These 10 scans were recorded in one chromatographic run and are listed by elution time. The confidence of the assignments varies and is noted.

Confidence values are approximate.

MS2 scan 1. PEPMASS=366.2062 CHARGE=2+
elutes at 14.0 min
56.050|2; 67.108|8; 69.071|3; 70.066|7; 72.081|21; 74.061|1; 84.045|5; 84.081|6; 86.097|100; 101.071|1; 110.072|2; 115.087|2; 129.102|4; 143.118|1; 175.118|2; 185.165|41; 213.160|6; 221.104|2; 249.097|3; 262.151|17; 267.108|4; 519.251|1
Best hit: IVAADSR
Est. probability: 80%
Other possibilities: none found
Annotated peaks:
Imm-L/I: 86.097
a2: 185.165
Imm-V: 72.081
y2: 262.151
b2: 213.160
y1: 175.118
y5: 519.251

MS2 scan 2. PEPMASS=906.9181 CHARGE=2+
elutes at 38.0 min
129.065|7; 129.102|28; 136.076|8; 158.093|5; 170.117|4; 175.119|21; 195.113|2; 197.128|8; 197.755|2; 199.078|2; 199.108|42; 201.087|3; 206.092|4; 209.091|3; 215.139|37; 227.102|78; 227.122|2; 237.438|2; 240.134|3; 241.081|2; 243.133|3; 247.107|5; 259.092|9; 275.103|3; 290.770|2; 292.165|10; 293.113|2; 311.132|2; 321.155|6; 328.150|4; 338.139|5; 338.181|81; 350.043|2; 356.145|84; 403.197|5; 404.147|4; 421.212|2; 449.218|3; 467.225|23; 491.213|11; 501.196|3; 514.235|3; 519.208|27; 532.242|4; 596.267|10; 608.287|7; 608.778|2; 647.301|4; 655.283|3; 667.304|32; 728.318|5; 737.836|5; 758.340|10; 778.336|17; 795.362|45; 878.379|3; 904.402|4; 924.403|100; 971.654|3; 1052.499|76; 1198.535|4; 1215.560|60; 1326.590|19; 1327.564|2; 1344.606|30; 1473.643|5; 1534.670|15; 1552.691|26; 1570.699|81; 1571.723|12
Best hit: EIPEEYKEQAEEYR
Est. probability: 99%
Other possibilities: none found
Annotated peaks:
y7: 924.403
int PEE: 356.145
y2: 338.181
y12: 1570.699
int PE: 227.102
y8: 1052.499
y9: 1215.560
y6: 795.362
int PE-28: 199.108
a2: 215.139
y5: 667.304
y10: 1344.606
int PEEY: 519.208
y12-18: 1552.691
y3: 467.225
y1: 175.119
y10-18: 1326.590
y6-17: 778.336
y4: 596.267
int YK: 292.165
int EE: 259.092
Imm-Y: 136.076
y9^2: 608.287
y2-17: 321.155
y11: 1473.643
y11-18^2: 728.318
y1-17: 158.093
int PEEYK: 647.301
y9-17: 1198.535
int AE: 201.087
int EY-18: 275.103
int PE-18: 209.091
b2: 243.133
y3-18: 449.218
int EY: 293.113
int EE-18: 241.081

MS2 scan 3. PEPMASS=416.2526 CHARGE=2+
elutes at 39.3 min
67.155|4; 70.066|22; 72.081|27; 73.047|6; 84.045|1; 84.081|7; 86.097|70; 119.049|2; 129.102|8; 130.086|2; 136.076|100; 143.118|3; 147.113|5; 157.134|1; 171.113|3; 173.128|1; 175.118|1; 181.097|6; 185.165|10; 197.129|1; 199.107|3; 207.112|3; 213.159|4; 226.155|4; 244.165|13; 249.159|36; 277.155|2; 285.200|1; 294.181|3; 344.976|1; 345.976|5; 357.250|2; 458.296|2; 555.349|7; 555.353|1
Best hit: LYPTLPK
Est. probability: 99%
Other possibilities: none found
Annotated peaks:
Imm-Y: 136.076
Imm-L/I: 86.097
a2: 249.159
Imm-P: 70.066
y2: 244.165
y1-18: 129.102
Imm-K-17: 84.081
y5: 555.349
int PT-18: 181.097
y1: 147.113
y2-18: 226.155
int PT: 199.107
int PT-28: 171.113
y1-17: 130.086
y3: 357.250
y4: 458.296
b2: 277.155

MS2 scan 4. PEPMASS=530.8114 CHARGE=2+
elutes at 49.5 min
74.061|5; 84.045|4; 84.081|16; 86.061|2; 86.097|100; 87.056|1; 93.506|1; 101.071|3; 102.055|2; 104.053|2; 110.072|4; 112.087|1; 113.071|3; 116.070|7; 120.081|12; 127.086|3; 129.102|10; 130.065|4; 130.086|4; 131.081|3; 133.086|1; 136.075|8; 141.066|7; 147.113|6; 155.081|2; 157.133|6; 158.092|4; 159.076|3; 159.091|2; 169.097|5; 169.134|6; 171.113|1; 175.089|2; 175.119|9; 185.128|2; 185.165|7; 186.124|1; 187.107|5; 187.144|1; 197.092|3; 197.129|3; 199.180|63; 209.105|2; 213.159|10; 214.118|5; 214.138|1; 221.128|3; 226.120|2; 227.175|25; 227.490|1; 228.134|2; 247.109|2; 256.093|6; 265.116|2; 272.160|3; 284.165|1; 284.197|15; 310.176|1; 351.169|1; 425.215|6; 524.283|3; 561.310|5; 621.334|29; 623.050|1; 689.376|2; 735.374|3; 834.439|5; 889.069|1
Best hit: LIVNPVSYR
Est. probability: 99%
Other possibilities: none found
Annotated peaks:
Imm-L/I: 86.097
a2: 199.180
y5: 621.334
b2: 227.175
int IV: 213.159
y1: 175.119
Imm-Y: 136.075
int IV-28: 185.165
int PV-28: 169.134
y3: 425.215
int VS-18: 169.097
y7: 834.439
int VS: 187.107
int VN: 214.118
y1-17: 158.092
int PV: 197.129
y4: 524.283
y6: 735.374
int VN-28: 186.124
Imm-R-17: 112.087
Imm-N: 87.056

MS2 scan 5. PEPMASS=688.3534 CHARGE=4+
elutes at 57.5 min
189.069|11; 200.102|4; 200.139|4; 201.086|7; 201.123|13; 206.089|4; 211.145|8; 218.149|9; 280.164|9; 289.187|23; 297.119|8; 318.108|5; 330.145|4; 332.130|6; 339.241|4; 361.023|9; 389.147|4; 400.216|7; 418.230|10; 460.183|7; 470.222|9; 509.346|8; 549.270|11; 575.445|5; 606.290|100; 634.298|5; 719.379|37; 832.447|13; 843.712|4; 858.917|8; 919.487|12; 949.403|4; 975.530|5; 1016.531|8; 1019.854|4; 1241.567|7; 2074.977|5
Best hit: LGKPIGSDTENEKTTYPSLLGMEAAK
Est. probability: 90%
Other possibilities: none found
Annotated peaks:
y6: 606.290
y7: 719.379
y3: 289.187
y2-17: 201.123
y8: 832.447
y9: 919.487
int GM: 189.069
y5: 549.270
y4: 418.230
int PIGSD: 470.222
y2: 218.149
y10: 1016.531
b5: 509.346
int PI: 211.145
b16-18^2: 858.917
int EA: 201.086
y4-18: 400.216
int MEA: 332.130
int GME: 318.108
int GMEA: 389.147
y2-18: 200.139
int KPI: 339.241

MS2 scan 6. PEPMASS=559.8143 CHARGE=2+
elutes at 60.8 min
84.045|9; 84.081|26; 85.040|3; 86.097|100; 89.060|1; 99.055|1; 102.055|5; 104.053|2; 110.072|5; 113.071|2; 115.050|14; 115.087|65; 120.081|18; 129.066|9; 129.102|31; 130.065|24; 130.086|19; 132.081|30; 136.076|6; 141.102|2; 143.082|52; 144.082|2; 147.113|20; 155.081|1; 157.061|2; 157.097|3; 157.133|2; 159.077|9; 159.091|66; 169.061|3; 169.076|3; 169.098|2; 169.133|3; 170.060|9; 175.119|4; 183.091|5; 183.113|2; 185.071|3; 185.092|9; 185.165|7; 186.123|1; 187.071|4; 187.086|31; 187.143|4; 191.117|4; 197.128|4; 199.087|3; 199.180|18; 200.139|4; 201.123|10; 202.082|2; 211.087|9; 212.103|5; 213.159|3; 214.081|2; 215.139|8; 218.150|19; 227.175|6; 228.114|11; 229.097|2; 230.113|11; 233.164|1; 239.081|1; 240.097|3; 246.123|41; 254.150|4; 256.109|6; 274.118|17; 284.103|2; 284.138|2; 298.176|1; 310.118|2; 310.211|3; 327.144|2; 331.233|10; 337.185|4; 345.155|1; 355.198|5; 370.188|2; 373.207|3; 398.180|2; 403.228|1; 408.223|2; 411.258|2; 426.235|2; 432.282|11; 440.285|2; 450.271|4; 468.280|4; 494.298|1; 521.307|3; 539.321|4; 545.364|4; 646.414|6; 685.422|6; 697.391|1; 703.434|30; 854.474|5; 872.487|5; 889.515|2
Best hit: AASWGTLTLAK
Est. probability: 99%
Other possibilities: none found
Annotated peaks:
Imm-L/I: 86.097
Imm-W: 159.091
a2: 115.087
b2: 143.082
int SW-28: 246.123
y1-18: 129.102
y7: 703.434
Imm-K-17: 84.081
y1: 147.113
y2: 218.150
y1-17: 130.086
int SW: 274.118
b3: 230.113
y4: 432.282
y2-17: 201.123
y3: 331.233
int AS: 159.077
int TL: 215.139
y7-18: 685.422
int SW-18: 256.109
y6: 646.414
b3-18: 212.103
y8-17: 872.487
int TL-18: 197.128
y2-18: 200.139
int TL-28: 187.143
y5: 545.364
int GTLT: 373.207
int ASW-18: 327.144
b4-18: 398.180
y8: 889.515
int ASW: 345.155

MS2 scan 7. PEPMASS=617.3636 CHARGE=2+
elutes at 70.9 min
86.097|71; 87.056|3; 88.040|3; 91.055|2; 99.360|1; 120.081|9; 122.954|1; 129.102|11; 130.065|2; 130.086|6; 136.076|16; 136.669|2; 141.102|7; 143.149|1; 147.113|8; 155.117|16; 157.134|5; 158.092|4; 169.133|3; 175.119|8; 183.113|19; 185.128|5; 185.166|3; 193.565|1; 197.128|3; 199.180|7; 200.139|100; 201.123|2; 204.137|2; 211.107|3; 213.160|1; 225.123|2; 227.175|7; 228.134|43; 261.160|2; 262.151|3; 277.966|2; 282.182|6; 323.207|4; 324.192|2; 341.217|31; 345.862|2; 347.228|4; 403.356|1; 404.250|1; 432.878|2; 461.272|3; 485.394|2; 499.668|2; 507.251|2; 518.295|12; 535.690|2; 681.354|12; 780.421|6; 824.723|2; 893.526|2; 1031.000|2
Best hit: NILLVYGGGSIK
Est. probability: 99%
Other possibilities: none found
Annotated peaks:
a2: 200.139
Imm-L/I: 86.097
b2: 228.134
b3: 341.217
int SI-18: 183.113
Imm-Y: 136.076
y7: 681.354
y6: 518.295
y1-18: 129.102
y1: 147.113
int IL: 227.175
int IL-28: 199.180
y8: 780.421
y1-17: 130.086
b3-18: 323.207
y3: 347.228
y5: 461.272
a1: 87.056
int LV-28: 185.166
b2-17: 211.107
b3-17: 324.192
int SI: 201.123
int LV: 213.160
y4: 404.250

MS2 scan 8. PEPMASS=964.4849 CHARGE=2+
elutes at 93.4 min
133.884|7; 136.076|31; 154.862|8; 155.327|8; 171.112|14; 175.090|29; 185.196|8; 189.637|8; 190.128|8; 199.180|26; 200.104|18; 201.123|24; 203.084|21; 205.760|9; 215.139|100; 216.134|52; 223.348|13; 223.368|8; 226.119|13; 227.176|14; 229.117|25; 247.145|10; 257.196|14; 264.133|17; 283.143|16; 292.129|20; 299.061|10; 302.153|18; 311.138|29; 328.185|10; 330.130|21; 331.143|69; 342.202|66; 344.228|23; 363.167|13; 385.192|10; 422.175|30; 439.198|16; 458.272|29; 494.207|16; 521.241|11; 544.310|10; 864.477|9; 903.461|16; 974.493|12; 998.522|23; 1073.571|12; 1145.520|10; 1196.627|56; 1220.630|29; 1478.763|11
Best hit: MAQYFVAMVEEASKKPV
Est. probability: 90%
Other possibilities: none found
Annotated peaks:
y2: 215.139
b3: 331.143
Imm-Y: 136.076
a2: 175.090
int SKK: 344.228
b2: 203.084
int EEA: 330.130
int VAM: 302.153
b4: 494.207
int QYF: 439.198
int AQY: 363.167

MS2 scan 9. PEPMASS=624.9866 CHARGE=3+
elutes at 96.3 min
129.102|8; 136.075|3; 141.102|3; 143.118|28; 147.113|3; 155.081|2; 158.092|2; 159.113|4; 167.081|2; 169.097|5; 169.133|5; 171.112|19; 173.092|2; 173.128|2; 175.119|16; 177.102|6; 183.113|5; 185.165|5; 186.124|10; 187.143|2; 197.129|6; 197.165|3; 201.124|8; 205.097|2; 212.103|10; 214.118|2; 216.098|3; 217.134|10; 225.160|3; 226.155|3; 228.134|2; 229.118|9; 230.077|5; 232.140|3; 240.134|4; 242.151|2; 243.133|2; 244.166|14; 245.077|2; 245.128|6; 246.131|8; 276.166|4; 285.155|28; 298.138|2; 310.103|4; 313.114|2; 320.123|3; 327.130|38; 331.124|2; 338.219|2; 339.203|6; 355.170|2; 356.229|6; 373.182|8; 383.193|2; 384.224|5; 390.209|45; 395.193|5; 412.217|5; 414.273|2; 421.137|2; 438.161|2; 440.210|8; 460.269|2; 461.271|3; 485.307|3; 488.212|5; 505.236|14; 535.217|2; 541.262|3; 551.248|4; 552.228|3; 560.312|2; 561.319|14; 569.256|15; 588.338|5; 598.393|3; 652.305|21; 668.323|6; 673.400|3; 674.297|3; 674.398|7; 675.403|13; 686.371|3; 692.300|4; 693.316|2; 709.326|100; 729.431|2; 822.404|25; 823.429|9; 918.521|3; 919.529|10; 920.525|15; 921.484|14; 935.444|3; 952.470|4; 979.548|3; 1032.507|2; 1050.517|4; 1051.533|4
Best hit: GLNVPNDLEVIGFDNTR
Est. probability: 99%
Other possibilities: none found
Annotated peaks:
y6: 709.326
y3: 390.209
int PND: 327.130
b3: 285.155
a2: 143.118
y7: 822.404
y5: 652.305
b2: 171.112
y1: 175.119
int PNDLE: 569.256
y8: 921.484
y4: 505.236
int PN: 212.103
int NV-28: 186.124
int DL: 229.118
b8: 823.429
int PNDL: 440.210
int DL-28: 201.124
y3-17: 373.182
a4: 356.229
int VP: 197.129
int GF-28: 177.102
int PNDLEV: 668.323
y4-17: 488.212
b4: 384.224
int VP-28: 169.133
int ND: 230.077
y2: 276.166
b10: 1051.533
y6-17: 692.300
y9: 1050.517
b9: 952.470
int NT: 216.098
b9-17: 935.444
int GFD: 320.123
y1-17: 158.092
int NV: 214.118
b7-17: 693.316
int GF: 205.097
int LE: 243.133
y9-18: 1032.507
int DNT-18: 313.114
y6^2: 355.170
int LN: 228.134
int DNT: 331.124
Further peaks fit a co-eluting peptide: SVKDLTLDEAAMLAGLPK [z=3] - y1 147.113, y2 244.166, y4 414.273, y5 485.307, y6 598.393, y7 729.431

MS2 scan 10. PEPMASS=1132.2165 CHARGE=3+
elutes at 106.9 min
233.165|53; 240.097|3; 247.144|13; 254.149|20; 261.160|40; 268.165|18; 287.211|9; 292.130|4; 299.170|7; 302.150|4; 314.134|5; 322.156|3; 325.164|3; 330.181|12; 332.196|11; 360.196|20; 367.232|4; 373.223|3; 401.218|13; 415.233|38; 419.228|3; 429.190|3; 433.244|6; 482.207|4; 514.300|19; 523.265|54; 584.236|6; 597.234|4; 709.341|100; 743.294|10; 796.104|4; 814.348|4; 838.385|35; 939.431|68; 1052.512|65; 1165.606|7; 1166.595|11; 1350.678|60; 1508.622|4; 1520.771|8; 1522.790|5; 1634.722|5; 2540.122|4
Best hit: FIATVPESWNEQQTNEGIGQLLTEWYQGR
Est. probability: 90%
Other possibilities: none found
Annotated peaks:
y5: 709.341
y7: 939.431
y8: 1052.512
y11: 1350.678
y4: 523.265
a2: 233.165
b2: 261.160
b4-18: 415.233
y6: 838.385
y3: 360.196
b5-18: 514.300
b3: 332.196
int PESWNE: 743.294
y13: 1520.771
y9: 1165.606
int IGQ: 299.170
b4: 433.244
int PES: 314.134
int YQ: 292.130

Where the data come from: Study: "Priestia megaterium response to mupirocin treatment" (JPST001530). The sample is from Priestia megaterium NBRC 15308 = ATCC 14581. Recorded for this sample: strain: NBRC 15308 (ATCC 14581). Proteolysis was carried out with trypsin. Which instrument? Q Exactive.